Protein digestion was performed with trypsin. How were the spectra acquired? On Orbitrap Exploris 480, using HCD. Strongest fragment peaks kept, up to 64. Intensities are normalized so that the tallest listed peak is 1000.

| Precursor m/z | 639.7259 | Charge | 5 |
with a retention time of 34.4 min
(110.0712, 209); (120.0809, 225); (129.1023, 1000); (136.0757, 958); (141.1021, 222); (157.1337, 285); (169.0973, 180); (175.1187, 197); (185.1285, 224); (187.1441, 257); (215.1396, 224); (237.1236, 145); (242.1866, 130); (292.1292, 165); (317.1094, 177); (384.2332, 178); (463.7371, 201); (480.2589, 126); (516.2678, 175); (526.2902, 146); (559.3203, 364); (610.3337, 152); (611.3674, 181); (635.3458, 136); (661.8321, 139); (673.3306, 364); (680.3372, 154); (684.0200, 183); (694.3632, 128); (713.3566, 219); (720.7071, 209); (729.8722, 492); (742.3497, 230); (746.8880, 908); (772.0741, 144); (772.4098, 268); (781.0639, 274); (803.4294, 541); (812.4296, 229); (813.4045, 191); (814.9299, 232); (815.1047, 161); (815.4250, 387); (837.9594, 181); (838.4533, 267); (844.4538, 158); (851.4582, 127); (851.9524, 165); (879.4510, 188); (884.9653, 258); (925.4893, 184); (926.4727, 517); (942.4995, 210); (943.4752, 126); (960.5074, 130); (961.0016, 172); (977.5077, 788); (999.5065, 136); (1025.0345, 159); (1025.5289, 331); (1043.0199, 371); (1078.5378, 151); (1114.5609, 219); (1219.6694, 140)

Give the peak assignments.
110.0712: Imm-H, 120.0809: Imm-F, 136.0757: Imm-Y, 157.1337: a2, 175.1187: y1, 185.1285: b2, 317.1094: int. SND, 463.7371: b9++, 480.2589: y4, 661.8321: y12++, 680.3372: y6, 694.3632: b20+++, 713.3566: b7, 746.8880: y14++, 803.4294: y15++, 812.4296: b8, 884.9653: y16++, 926.4727: b9, 977.5077: y9, 999.5065: y18++, 1043.0199: y19++, 1078.5378: y20++, 1114.5609: y10

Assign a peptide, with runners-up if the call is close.
LADGREAVNLASNDYLGLAHHPSLAEAFSR (0.99)

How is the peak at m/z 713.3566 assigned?
Ion: b7. m/z: 713.3566. Corresponds to the first 7 residues (LADGREA), charge 1+.

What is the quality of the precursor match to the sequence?
+0.8 ppm, based on a calculated m/z of 639.7254.

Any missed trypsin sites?
1, on the C-terminal side of R5.